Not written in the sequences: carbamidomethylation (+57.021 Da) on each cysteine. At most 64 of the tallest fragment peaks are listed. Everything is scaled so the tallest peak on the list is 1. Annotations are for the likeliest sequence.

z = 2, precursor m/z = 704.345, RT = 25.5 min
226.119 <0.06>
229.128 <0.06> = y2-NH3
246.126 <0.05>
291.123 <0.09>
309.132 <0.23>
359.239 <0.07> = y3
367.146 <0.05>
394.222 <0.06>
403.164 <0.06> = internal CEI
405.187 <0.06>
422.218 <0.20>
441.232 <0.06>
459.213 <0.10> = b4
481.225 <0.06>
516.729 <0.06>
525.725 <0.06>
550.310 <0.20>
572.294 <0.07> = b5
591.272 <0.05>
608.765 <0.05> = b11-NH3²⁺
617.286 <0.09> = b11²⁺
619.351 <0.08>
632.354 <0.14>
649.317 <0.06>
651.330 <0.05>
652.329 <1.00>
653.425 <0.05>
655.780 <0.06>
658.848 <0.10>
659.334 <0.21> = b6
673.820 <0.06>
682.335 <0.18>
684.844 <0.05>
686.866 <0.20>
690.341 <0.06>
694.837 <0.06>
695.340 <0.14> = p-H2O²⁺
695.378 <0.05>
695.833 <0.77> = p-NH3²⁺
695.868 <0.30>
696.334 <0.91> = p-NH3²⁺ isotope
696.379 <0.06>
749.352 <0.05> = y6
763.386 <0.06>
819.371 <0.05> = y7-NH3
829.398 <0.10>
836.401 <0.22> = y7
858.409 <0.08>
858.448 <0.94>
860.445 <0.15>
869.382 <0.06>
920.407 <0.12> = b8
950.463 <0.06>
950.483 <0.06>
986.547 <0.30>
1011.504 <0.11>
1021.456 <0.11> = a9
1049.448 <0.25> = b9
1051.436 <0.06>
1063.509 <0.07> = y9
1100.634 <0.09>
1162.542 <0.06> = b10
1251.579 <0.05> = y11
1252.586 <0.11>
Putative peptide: RGMNISTCEIAR (confident)
Mods: only the fixed ones
Chemical formula: C55H98N20O19S2
Calculated monoisotopic mass: 1406.6759 Da
Share of listed intensity explained: 37%
Bonds covered: 9 of 11
Measured neutral mass: 1406.675 Da
Residues the ladder does not order: G2-M3, T7-C8

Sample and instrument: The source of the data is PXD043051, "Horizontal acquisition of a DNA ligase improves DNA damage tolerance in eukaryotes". Source species: Adineta vaga. The proteins had been digested by trypsin. Mass spectrometer used: timsTOF Pro.